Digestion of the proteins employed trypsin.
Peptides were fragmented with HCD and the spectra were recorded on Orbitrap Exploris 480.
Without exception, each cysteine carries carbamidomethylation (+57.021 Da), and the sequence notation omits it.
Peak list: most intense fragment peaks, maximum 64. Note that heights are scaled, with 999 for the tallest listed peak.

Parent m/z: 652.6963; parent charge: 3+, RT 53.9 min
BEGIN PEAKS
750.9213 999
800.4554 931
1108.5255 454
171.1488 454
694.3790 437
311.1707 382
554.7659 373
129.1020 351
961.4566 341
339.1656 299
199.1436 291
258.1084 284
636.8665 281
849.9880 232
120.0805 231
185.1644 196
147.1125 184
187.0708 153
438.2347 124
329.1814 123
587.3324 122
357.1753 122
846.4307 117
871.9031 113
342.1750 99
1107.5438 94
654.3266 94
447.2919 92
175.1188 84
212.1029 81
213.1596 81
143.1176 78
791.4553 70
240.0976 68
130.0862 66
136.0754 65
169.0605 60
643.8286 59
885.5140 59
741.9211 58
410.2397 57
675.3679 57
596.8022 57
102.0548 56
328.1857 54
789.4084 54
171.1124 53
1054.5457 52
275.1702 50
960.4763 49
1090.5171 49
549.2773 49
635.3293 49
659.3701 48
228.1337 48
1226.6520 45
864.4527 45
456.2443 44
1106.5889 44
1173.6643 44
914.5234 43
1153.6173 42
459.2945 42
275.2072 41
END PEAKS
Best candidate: EGAVVIDVGTTRVPDATKK (almost certain, 99%)
Modifications: none; Theoretical neutral mass: 1955.0688 Da; Matched intensity: 66%
Peak labels:
BEGIN PEAKS
750.9213 999 y(14) 2+
800.4554 931 y(15) 2+
1108.5255 454 ?
171.1488 454 VV-CO internal
694.3790 437 y(13) 2+
311.1707 382 ?
554.7659 373 ?
129.1020 351 y(1)-H2O
961.4566 341 ?
339.1656 299 b(4)-H2O
199.1436 291 VV internal
258.1084 284 b(3)
636.8665 281 y(12) 2+
849.9880 232 y(16) 2+
120.0805 231 ?
185.1644 196 VI-CO internal
147.1125 184 y(1)
187.0708 153 b(2)
438.2347 124 b(5)-H2O
329.1814 123 a(4)
587.3324 122 y(11) 2+
357.1753 122 b(4)
846.4307 117 ?
871.9031 113 ?
342.1750 99 ?
1107.5438 94 ?
654.3266 94 ?
447.2919 92 y(4)
175.1188 84 ?
212.1029 81 ?
213.1596 81 VI internal
143.1176 78 AV-CO internal
791.4553 70 y(15)-H2O 2+
240.0976 68 b(3)-H2O
130.0862 66 y(1)-NH3
136.0754 65 ?
169.0605 60 b(2)-H2O
643.8286 59 ?
885.5140 59 y(17) 2+
741.9211 58 y(14)-H2O 2+
410.2397 57 ?
675.3679 57 ?
596.8022 57 ?
102.0548 56 a(1)
328.1857 54 VID internal
789.4084 54 ?
171.1124 53 AV internal
1054.5457 52 ?
275.1702 50 ?
960.4763 49 ?
1090.5171 49 ?
549.2773 49 ?
635.3293 49 ?
659.3701 48 y(6)
228.1337 48 GAV internal
1226.6520 45 ?
864.4527 45 ?
456.2443 44 b(5)
1106.5889 44 ?
1173.6643 44 y(11)
914.5234 43 ?
1153.6173 42 ?
459.2945 42 ?
275.2072 41 y(2)
END PEAKS